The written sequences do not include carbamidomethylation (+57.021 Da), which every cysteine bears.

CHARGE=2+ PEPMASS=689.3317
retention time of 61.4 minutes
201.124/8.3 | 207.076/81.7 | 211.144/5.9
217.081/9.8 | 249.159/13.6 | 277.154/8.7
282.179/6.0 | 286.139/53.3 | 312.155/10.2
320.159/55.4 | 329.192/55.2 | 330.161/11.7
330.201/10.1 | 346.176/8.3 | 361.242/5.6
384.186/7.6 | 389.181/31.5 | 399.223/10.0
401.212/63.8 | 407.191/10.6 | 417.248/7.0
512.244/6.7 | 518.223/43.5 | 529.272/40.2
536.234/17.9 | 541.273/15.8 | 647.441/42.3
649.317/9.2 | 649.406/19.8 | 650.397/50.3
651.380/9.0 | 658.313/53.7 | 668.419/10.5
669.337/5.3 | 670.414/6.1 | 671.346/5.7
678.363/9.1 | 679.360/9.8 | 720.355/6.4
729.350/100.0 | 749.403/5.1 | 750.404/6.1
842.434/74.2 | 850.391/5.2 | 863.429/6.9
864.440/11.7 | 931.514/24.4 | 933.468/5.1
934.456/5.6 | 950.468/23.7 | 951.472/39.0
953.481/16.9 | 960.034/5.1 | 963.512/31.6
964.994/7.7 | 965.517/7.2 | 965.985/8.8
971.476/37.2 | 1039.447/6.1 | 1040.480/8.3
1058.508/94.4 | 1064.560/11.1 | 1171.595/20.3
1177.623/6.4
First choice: [Carbamyl]-YLSELAEQPER (confidence 0.99)
Mods: carbamylation on the N-terminus; Chemical formula: C59H92N16O22; Theoretical neutral mass: 1376.6572 Da; Precursor mass error: -6.1 ppm; Share of listed intensity explained: 55%; Protein's organism: Homo sapiens; Precursor neutral mass: 1376.649 Da; Residues the ladder does not order: P9-R11
Matched peaks: {"internal-LS": 201.124, "b1+": 207.076, "internal-SE": 217.081, "b2+": 320.159, "y3-NH3+": 384.186, "b3-H2O+": 389.181, "y3+": 401.212, "b3+": 407.191, "y4-NH3+": 512.244, "b4-H2O+": 518.223, "y4+": 529.272, "b4+": 536.234, "b5+": 649.317, "y5+": 658.313, "b6+": 720.355, "y6+": 729.350, "y7+": 842.434, "y8+": 971.476, "y9+": 1058.508, "y10+": 1171.595}

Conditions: Organism(s): Homo sapiens. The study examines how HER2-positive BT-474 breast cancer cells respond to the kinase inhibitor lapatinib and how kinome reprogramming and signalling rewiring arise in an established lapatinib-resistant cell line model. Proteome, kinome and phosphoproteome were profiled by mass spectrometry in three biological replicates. Sample details: strain: BT-474; material: cultured breast cancer cells; extract: full proteome, hydrophilic strong anion exchange fractionation; fraction: 18. The sample was digested using trypsin. The spectra were recorded with HCD fragmentation.